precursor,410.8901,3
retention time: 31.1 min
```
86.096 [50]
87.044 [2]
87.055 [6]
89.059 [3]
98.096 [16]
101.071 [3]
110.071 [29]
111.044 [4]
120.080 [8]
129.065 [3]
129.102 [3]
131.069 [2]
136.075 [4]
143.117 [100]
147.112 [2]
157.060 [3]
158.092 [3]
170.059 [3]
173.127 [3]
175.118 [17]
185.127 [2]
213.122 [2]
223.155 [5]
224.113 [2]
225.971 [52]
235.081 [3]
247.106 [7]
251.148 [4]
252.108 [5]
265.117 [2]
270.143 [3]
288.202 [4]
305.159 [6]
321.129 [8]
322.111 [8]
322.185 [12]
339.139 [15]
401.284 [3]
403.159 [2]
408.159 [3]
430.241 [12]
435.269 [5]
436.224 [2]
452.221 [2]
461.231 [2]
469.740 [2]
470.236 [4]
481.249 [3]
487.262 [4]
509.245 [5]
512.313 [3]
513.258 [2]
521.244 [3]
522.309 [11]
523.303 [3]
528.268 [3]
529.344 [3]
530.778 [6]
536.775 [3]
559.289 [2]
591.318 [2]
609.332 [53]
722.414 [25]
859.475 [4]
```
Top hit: (cam)-LSNHISSLFR (prob. 0.70)
Neutral mass: 1229.648 Da
Annotated peaks:
y1: 175.118
y2: 322.185
y3: 435.269
y5: 609.332
y6: 722.414
y7: 859.475
y7++: 430.241
y8++: 487.262
y9++: 530.778
b4: 509.245
y1-NH3: 158.092
y2-NH3: 305.159
y5-H2O: 591.318
a1: 143.117
a4: 481.249
internal HI-CO: 223.155
internal NH-CO: 224.113
internal HI: 251.148
internal NH: 252.108
internal SNH-H2O: 321.129
internal SNH: 339.139
internal SNHI: 452.221
L/I immonium: 86.096
N immonium: 87.055
H immonium: 110.071
F immonium: 120.080

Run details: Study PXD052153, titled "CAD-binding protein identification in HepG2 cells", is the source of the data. Sample source (organism): Homo sapiens. Sample conditions: strain: HepG2; material: cell lysate; genotype: stable expression of FLAG-tagged CAD; treatment: pull-down with bait FLAG-CAD; extract: anti-FLAG M2 affinity purification, on-bead tryptic digest. Digestion enzyme: trypsin. Setup: Q Exactive, HCD.